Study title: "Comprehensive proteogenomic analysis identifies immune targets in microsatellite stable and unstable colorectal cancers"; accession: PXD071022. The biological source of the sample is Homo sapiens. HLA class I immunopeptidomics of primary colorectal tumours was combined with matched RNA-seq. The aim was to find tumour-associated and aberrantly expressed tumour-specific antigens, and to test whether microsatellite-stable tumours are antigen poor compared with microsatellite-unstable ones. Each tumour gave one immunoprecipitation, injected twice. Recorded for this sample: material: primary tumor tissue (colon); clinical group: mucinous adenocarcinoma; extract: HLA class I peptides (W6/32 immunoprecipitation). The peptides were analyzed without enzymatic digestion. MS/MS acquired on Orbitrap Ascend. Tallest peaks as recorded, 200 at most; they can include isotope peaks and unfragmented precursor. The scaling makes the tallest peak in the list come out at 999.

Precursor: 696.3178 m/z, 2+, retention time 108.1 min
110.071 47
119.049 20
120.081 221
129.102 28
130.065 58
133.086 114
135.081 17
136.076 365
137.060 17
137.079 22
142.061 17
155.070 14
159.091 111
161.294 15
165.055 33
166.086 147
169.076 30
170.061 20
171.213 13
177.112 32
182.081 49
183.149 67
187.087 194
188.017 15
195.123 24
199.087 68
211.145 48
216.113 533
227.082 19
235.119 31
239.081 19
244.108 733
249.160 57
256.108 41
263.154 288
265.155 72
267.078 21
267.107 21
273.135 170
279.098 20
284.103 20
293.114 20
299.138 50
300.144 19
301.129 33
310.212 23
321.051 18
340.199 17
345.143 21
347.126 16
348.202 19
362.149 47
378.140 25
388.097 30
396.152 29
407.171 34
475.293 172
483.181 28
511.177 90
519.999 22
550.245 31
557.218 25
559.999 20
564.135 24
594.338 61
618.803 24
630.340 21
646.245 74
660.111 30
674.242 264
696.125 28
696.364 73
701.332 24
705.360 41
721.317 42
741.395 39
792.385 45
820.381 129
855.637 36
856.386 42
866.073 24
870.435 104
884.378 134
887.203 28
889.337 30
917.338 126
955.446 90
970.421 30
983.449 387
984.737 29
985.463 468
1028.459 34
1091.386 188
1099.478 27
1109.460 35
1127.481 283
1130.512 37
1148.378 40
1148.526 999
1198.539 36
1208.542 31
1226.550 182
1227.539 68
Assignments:
- 166.086: y1 +F
- 265.155: y2 +V
- 475.293: y4 +PL
- 741.395: y6 +EH
- 870.435: y7 +E
- 985.463: y8 +D
- 1148.526: y9 +Y
- 244.108: b2 +GW
- 407.171: b3 +Y
- 917.338: b7
- 1127.481: b9 +PL
- 1226.550: b10 +V
- 1130.512: y9-H2O
- 1109.460: b9-H2O
- 1208.542: b10-H2O
- 216.113: a2
- 1099.478: a9
- 183.149: int(PL-CO)
- 211.145: int(PL)
- 235.119: int(HP)
- 267.107: int(EH)
- 279.098: int(YD)
- 310.212: int(PLV)
- 348.202: int(HPL)
- 378.140: int(EEH-H2O)
- 396.152: int(EEH)
- 511.177: int(DEEH)
- 110.071: imm H
- 120.081: imm F
- 136.076: imm Y
- 159.091: imm W
- 137.079: imm Y isotope
Rank 1: GWYDEEHPLVF
ID confidence: firm
Modifications: none | Formula: C67H86N14O19 | Share of listed intensity explained: 57% | Bonds covered: 7 of 10 | Order taken from the database: G1-W2, E6-H7, P8-L9